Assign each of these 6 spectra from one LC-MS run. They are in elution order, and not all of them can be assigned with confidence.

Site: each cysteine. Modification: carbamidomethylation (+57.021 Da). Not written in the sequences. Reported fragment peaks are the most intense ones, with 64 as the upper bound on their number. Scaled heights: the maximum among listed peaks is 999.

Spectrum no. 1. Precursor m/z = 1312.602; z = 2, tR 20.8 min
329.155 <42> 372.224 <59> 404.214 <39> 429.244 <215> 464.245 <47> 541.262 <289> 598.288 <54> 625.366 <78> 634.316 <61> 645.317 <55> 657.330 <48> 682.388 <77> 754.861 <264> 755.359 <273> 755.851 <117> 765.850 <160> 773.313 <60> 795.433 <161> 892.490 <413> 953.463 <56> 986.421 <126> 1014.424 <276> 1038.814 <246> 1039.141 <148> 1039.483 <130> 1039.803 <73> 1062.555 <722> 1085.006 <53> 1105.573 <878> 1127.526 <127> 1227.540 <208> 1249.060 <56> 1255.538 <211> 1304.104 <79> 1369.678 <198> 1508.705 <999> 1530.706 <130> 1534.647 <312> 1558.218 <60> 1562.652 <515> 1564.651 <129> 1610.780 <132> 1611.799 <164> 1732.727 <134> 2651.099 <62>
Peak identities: y12 at 1062.555; b17 at 1562.652; y10 at 892.490; b11 at 1014.424; y5 at 429.244; b14 at 1255.538; y15 at 1369.678; y9 at 795.433; b19 at 1732.727; y18 at 1610.780; a11 at 986.421; prec-NH3^2+ at 1304.104; y7 at 625.366; y8 at 682.388; b8 at 773.313; y4 at 372.224; internal-PP(+15.99)GPV at 464.245; b3 at 329.155
Call: GDRGENGSP(+15.99)GAP(+15.99)GAP(+15.99)GHP(+15.99)GPP(+15.99)GPVGPAGK (confidence 40%)

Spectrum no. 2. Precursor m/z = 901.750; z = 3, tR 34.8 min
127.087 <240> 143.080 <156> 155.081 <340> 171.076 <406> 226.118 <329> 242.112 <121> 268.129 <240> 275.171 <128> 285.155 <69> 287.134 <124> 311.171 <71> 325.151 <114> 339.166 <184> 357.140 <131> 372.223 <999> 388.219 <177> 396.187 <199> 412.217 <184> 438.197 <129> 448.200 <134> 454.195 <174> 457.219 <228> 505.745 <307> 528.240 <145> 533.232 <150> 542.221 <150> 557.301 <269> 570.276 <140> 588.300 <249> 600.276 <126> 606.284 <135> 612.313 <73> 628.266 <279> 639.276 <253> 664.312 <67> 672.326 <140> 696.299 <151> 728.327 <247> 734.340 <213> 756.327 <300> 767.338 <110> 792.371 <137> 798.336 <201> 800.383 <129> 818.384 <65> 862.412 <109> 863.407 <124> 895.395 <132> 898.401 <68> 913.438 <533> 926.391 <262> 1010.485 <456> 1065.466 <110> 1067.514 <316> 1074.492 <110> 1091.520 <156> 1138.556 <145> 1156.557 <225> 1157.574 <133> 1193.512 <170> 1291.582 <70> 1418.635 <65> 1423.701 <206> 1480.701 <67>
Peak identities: y4 at 372.223; y10 at 913.438; y11 at 1010.485; internal-GPA at 226.118; y12 at 1067.514; y11^2+ at 505.745; b8 at 756.327; internal-P(+15.99)GDRGE at 628.266; y6 at 557.301; b10 at 926.391; a8 at 728.327; internal-P(+15.99)GP at 268.129; y10^2+ at 457.219; internal-P(+15.99)GPAG at 396.187; internal-P(+15.99)GPA at 339.166; b13 at 1193.512; internal-P(+15.99)GADGQ at 542.221; y13 at 1138.556; y7 at 672.326; internal-AP(+15.99)GD at 357.140; y9 at 800.383; internal-P(+15.99)GPP(+15.99)G at 438.197; y3 at 275.171; b3 at 242.112; internal-GPP(+15.99)G at 325.151; b24-NH3^2+ at 1065.466; a10 at 898.401; b16 at 1418.635
Call: GAP(+15.99)GDRGEP(+15.99)GPP(+15.99)GPAGFAGPP(+15.99)GADGQPGAK (confidence 35%)

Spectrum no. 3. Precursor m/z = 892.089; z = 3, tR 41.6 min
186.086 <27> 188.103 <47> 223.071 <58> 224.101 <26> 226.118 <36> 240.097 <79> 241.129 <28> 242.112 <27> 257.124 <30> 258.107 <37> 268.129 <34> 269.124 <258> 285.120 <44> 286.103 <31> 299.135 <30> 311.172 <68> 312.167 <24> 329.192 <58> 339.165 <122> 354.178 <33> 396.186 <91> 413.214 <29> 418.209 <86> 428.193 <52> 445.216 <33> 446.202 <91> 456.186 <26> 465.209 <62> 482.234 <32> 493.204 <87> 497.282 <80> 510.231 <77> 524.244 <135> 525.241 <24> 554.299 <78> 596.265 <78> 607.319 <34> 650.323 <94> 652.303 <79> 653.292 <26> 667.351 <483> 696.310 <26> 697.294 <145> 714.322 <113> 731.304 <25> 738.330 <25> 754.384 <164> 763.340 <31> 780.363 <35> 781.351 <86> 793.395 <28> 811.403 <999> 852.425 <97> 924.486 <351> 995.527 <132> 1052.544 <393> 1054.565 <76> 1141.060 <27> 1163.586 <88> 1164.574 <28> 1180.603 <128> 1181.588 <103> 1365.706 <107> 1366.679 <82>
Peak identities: y9 at 811.403; y7 at 667.351; y12 at 1052.544; y10 at 924.486; internal-PGN at 269.124; y8 at 754.384; b8-NH3 at 697.294; internal-P(+15.99)GPAGQ at 524.244; y11 at 995.527; y13 at 1180.603; internal-P(+15.99)GPA at 339.165; b8 at 714.322; y19^2+ at 852.425; y7-NH3 at 650.323; internal-P(+15.99)GPAG at 396.186; y13-NH3 at 1163.586; y5 at 497.282; internal-P(+15.99)GS-H2O at 240.097; y6 at 554.299; internal-PGNP(+15.99)GA at 510.231; y3 at 329.192; internal-GNP(+15.99) at 285.120; internal-P(+15.99)GS at 258.107; internal-GPA at 226.118; internal-P(+15.99)GP at 268.129; internal-PAGQ at 354.178; internal-PAGQQ at 482.234; internal-QQ at 257.124; internal-GAP(+15.99)G at 299.135; y9-H2O at 793.395; internal-P(+15.99)GA at 242.112; internal-GQ at 186.086; b8-H2O at 696.310; b5-NH3 at 456.186; y3-NH3 at 312.167
Call: GFPGNP(+15.99)GAP(+15.99)GSP(+15.99)GPAGQQGAIGSP(+15.99)GPAGPR (confidence 35%)

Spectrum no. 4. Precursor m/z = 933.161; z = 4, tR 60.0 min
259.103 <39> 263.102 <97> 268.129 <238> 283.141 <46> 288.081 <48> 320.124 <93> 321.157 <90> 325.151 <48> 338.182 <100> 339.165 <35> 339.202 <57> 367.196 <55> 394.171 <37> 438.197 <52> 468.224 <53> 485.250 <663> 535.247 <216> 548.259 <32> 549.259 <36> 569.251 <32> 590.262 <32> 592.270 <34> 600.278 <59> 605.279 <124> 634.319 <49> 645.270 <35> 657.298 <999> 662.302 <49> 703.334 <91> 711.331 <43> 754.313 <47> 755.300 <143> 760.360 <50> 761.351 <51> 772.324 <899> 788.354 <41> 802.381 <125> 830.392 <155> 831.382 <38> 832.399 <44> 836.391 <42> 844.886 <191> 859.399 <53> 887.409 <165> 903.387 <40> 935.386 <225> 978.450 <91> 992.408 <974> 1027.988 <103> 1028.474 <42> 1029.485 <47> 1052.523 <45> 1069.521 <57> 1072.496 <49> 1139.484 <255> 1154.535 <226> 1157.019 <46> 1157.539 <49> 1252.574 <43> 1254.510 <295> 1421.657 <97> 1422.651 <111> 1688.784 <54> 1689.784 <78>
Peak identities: y5 at 657.298; y8 at 992.408; y6 at 772.324; y3 at 485.250; y10 at 1254.510; y9 at 1139.484; internal-GPP(+15.99) at 268.129; b13 at 1154.535; y7 at 935.386; internal-PP(+15.99)GP(+15.99)PG at 535.247; b19^2+ at 844.886; b10 at 887.409; b9 at 830.392; y6-NH3 at 755.300; b6 at 605.279; b16 iso1 at 1422.651; b23^2+ at 1027.988; y2 at 338.182; b16 at 1421.657; internal-DF at 263.102; internal-DFG at 320.124; b22^2+ at 978.450; y2-NH3 at 321.157; b19 iso1 at 1689.784; y4 at 600.278; internal-P(+15.99)PGV at 367.196; b19 at 1688.784; y3-NH3 at 468.224; internal-P(+15.99)GP(+15.99)PG at 438.197; b7 at 662.302; internal-DGD at 288.081; internal-GPP(+15.99)G at 325.151; y6-H2O at 754.313; b3 at 283.141; b16^2+ at 711.331; internal-SGGG at 259.103; b12^2+ at 549.259; internal-AGPP(+15.99) at 339.165; b7-NH3 at 645.270; internal-PQGHQ at 548.259; b13-NH3^2+ at 569.251
Call: GPQGHQGPAGPP(+15.99)GP(+15.99)PGP(+15.99)PGP(+15.99)PGVSGGGYDFGYDGDFYR (confidence 15%); alternatively GPQGHQGPAGP(+15.99)PGPP(+15.99)GP(+15.99)PGP(+15.99)PGVSGGGYDFGYDGDFYR (confidence 15%); alternatively GPQGHQGPAGP(+15.99)PGP(+15.99)PGPP(+15.99)GP(+15.99)PGVSGGGYDFGYDGDFYR (confidence 15%); alternatively GPQGHQGPAGP(+15.99)PGP(+15.99)PGP(+15.99)PGPP(+15.99)GVSGGGYDFGYDGDFYR (confidence 15%)

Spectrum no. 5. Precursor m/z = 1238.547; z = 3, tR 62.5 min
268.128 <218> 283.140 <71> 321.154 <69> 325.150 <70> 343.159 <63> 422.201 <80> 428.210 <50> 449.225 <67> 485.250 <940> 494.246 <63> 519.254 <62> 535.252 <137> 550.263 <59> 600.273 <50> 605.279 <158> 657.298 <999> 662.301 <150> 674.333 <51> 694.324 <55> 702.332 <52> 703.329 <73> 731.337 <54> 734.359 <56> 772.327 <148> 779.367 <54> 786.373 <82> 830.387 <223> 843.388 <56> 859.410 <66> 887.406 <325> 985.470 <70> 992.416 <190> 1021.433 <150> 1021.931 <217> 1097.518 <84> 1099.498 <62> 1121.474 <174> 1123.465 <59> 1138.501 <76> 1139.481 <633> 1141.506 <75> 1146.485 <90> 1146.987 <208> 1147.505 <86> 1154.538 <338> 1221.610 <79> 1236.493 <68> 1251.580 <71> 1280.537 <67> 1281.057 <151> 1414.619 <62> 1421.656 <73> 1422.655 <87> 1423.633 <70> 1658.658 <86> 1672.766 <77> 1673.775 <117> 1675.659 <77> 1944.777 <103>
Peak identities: y5 at 657.298; y3 at 485.250; y9 at 1139.481; b13 at 1154.538; b10 at 887.406; b9 at 830.387; internal-GPP(+15.99) at 268.128; y19^2+ iso1 at 1021.931; y22^2+ at 1146.987; y8 at 992.416; y9-H2O at 1121.474; b6 at 605.279; b7 at 662.301; y19^2+ at 1021.433; y6 at 772.327; internal-PP(+15.99)GPP(+15.99)G at 535.252; b19 iso1 at 1673.775; y18 at 1944.777; b16 iso1 at 1422.655; y15-NH3 at 1658.658; b12 at 1097.518; internal-P(+15.99)GPPG at 422.201; b19 at 1672.766; y15 at 1675.659; y22-NH3^2+ at 1138.501; b16 at 1421.656; b14 at 1251.580; b3 at 283.140; internal-GPP(+15.99)G at 325.150; y2-NH3 at 321.154; y10-H2O at 1236.493; y25^2+ at 1280.537; a10 at 859.410; internal-PP(+15.99)GPPG at 519.254; b16-H2O^2+ at 702.332; y4 at 600.273
Call: GPQGHQGPAGPP(+15.99)GPP(+15.99)GPPGPP(+15.99)GVSGGGYDFGYDGDFYR (confidence 35%)

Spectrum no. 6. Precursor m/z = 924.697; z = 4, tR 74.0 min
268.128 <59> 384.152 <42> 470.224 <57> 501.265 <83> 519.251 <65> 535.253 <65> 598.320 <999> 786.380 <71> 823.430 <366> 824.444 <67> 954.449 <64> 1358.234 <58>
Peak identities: nothing assigned
Call: not identified

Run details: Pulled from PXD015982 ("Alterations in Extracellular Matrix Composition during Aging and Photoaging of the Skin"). The sample derives from Homo sapiens. The study examines how intrinsic aging and photoaging change the proteomic composition of the human dermal extracellular matrix. Skin from six donors in two groups (likely young and aged) was sampled at the hip, the inner arm (sun-protected) and the forearm (sun-exposed). Each sample was split into sequential cellular, soluble ECM and insoluble ECM fractions, which were analysed separately. Cryo-milled skin was extracted step-wise into a cellular fraction (NaCl/CHAPS), a soluble ECM fraction (chaotrope) and an insoluble ECM fraction (CNBr digest). Each fraction was digested by FASP with trypsin and analysed by nanoLC C18 120-min gradient on an LTQ Orbitrap Velos with top-20 CID. Proteolytic enzyme: trypsin. Instrument for these spectra: LTQ Orbitrap Velos.